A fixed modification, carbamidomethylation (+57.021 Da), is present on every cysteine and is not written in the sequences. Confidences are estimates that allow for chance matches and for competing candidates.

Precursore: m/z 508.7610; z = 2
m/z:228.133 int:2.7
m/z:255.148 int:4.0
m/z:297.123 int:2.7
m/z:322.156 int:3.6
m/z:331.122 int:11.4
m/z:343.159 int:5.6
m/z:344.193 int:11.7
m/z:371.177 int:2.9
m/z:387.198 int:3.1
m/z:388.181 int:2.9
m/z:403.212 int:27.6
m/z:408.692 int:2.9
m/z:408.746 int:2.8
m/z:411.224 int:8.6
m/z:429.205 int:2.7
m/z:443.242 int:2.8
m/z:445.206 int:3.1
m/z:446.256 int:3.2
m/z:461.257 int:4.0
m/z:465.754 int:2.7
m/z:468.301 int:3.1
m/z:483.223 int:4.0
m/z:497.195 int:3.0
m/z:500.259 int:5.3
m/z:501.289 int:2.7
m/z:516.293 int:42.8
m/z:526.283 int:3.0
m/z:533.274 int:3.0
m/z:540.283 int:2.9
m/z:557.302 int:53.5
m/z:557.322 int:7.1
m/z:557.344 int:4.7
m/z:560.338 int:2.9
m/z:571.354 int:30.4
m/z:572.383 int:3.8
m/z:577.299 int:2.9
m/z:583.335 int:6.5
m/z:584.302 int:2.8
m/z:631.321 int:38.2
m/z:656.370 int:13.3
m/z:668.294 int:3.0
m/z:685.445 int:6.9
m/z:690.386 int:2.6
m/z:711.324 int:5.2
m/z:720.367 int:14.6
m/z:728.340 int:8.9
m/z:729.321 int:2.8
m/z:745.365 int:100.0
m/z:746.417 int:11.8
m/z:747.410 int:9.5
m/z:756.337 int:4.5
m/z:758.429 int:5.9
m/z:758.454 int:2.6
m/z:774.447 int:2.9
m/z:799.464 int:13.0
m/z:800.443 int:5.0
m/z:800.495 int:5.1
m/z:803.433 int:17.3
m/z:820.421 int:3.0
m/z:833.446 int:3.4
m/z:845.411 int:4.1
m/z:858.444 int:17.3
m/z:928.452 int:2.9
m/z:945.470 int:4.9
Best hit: ASLNDLPMR
ID confidence: 0.99
Modifications: none | Chemical formula: C42H73N13O14S | Calculated mass: 1015.5121 Da | Precursor mass error: -4.5 ppm | Cleavages seen: 6 of 8 | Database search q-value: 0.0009 | Cleavage: one end was not made by the enzyme | Order taken from the database: P7-R9
Fragment matches:
m/z:228.133 int:2.7 id:int LN
m/z:255.148 int:4.0 id:n/a
m/z:297.123 int:2.7 id:n/a
m/z:322.156 int:3.6 id:n/a
m/z:331.122 int:11.4 id:n/a
m/z:343.159 int:5.6 id:int LND
m/z:344.193 int:11.7 id:n/a
m/z:371.177 int:2.9 id:n/a
m/z:387.198 int:3.1 id:n/a
m/z:388.181 int:2.9 id:n/a
m/z:403.212 int:27.6 id:y3
m/z:408.692 int:2.9 id:n/a
m/z:408.746 int:2.8 id:n/a
m/z:411.224 int:8.6 id:n/a
m/z:429.205 int:2.7 id:n/a
m/z:443.242 int:2.8 id:n/a
m/z:445.206 int:3.1 id:n/a
m/z:446.256 int:3.2 id:n/a
m/z:461.257 int:4.0 id:n/a
m/z:465.754 int:2.7 id:n/a
m/z:468.301 int:3.1 id:n/a
m/z:483.223 int:4.0 id:b5-H2O
m/z:497.195 int:3.0 id:n/a
m/z:500.259 int:5.3 id:n/a
m/z:501.289 int:2.7 id:n/a
m/z:516.293 int:42.8 id:y4
m/z:526.283 int:3.0 id:n/a
m/z:533.274 int:3.0 id:n/a
m/z:540.283 int:2.9 id:n/a
m/z:557.302 int:53.5 id:n/a
m/z:557.322 int:7.1 id:n/a
m/z:557.344 int:4.7 id:n/a
m/z:560.338 int:2.9 id:n/a
m/z:571.354 int:30.4 id:n/a
m/z:572.383 int:3.8 id:n/a
m/z:577.299 int:2.9 id:n/a
m/z:583.335 int:6.5 id:n/a
m/z:584.302 int:2.8 id:n/a
m/z:631.321 int:38.2 id:y5
m/z:656.370 int:13.3 id:n/a
m/z:668.294 int:3.0 id:n/a
m/z:685.445 int:6.9 id:n/a
m/z:690.386 int:2.6 id:n/a
m/z:711.324 int:5.2 id:n/a
m/z:720.367 int:14.6 id:n/a
m/z:728.340 int:8.9 id:y6-NH3
m/z:729.321 int:2.8 id:n/a
m/z:745.365 int:100.0 id:y6
m/z:746.417 int:11.8 id:n/a
m/z:747.410 int:9.5 id:n/a
m/z:756.337 int:4.5 id:n/a
m/z:758.429 int:5.9 id:n/a
m/z:758.454 int:2.6 id:n/a
m/z:774.447 int:2.9 id:n/a
m/z:799.464 int:13.0 id:n/a
m/z:800.443 int:5.0 id:n/a
m/z:800.495 int:5.1 id:n/a
m/z:803.433 int:17.3 id:n/a
m/z:820.421 int:3.0 id:n/a
m/z:833.446 int:3.4 id:n/a
m/z:845.411 int:4.1 id:n/a
m/z:858.444 int:17.3 id:y7
m/z:928.452 int:2.9 id:y8-NH3
m/z:945.470 int:4.9 id:y8

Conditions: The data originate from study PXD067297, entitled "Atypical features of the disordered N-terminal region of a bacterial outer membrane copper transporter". Species sampled: Caulobacter vibrioides NA1000. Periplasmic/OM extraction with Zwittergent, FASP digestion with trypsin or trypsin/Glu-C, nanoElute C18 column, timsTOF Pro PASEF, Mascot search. Recorded for this sample: strain: NA1000; medium: PYE. Proteolytic enzyme: trypsin. Mass spectrometer used: timsTOF Pro.